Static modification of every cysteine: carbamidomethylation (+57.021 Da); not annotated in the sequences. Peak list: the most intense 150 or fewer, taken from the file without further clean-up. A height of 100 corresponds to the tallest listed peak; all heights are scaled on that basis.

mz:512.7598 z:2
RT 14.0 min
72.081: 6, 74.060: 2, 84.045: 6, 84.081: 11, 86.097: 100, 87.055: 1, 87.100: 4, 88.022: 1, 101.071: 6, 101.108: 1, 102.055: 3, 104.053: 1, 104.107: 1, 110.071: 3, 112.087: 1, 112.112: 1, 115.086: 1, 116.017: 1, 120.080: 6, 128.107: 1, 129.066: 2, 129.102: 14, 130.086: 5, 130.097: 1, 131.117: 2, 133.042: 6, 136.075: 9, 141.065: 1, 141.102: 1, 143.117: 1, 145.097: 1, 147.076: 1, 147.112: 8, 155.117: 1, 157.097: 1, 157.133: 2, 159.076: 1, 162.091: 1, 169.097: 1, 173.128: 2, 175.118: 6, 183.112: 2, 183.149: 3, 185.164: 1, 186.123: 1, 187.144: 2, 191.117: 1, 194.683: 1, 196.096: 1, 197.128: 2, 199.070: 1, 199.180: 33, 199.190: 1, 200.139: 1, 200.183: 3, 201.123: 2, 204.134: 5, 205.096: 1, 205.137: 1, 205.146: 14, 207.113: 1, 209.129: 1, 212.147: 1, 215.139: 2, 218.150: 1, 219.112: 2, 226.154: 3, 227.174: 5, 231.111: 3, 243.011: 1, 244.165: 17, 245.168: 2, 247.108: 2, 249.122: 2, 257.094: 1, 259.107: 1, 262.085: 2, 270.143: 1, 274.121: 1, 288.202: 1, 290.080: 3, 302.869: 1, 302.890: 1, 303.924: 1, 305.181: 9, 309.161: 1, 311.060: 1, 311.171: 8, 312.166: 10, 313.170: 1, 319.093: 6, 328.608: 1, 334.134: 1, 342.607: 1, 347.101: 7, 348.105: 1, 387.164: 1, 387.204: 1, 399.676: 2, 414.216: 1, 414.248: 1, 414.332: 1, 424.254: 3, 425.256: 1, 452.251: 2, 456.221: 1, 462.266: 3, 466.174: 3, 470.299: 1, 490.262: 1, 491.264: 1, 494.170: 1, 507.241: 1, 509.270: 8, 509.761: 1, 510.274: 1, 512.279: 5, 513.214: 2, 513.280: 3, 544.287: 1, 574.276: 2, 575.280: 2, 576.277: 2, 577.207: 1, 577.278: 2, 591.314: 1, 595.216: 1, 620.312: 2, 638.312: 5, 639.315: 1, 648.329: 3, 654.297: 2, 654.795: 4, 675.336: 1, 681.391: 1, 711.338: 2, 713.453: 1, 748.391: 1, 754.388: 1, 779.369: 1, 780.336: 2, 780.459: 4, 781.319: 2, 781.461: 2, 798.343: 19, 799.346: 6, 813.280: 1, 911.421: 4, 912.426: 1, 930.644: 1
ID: IICQ[Deamidated]GFTGK (confidence 99%)
Modifications: deamidation on Q4; Elemental formula: C45H73N11O14S; Explained intensity: 56%; Backbone bonds with an ion: 8 of 8; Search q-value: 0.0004; Protein match: Succinate--CoA ligase [ADP/GDP-forming] subunit alpha, mitochondrial (Suclg1, Q9WUM5); Taxon: Mus musculus; Order taken from the database: none
Peaks accounted for: 86.097 is imm(L/I), 199.180 is a2, 798.343 is y7, 129.102 is y1-H2O, 84.081 is imm(K-NH3), 305.181 is y3, 509.270 is y5, 147.112 is y1, 347.101 is int CQ[Deamidated]G, 133.042 is imm(C(cam)), 799.346 is y7 iso1, 120.080 is imm(F), 638.312 is y6, 130.086 is y1-NH3, 227.174 is b2, 204.134 is y2, 87.100 is imm(L/I) iso1, 911.421 is y8, 290.080 is int CQ[Deamidated], 200.183 is a2 iso1, 231.111 is int FT-H2O, 781.319 is y7-NH3, 452.251 is y4, 262.085 is int CQ[Deamidated]-CO, 249.122 is int FT, 74.060 is imm(T), 780.336 is y7-H2O, 399.676 is y7++, 274.121 is int IC, 494.170 is int CQ[Deamidated]GF, 639.315 is y6 iso1, 101.108 is imm(K), 186.123 is y2-H2O, 387.204 is b3, 912.426 is y8 iso1, 205.137 is y2 iso1, 141.065 is int TG-H2O, 159.076 is int TG, 456.221 is y8++, 205.096 is int GF, 348.105 is int CQ[Deamidated]G iso1, 510.274 is y5 iso1

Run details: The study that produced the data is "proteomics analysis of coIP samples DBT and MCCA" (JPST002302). This sample is of Mus musculus origin. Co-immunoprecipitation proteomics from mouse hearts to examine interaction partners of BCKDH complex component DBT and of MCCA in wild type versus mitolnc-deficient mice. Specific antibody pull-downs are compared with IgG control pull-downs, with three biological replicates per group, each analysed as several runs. Experimental condition: genotype: wild type; treatment: anti-MCCA antibody pull-down. Digestion was done with trypsin. Instrument used: Q Exactive. Fragmentation used: HCD.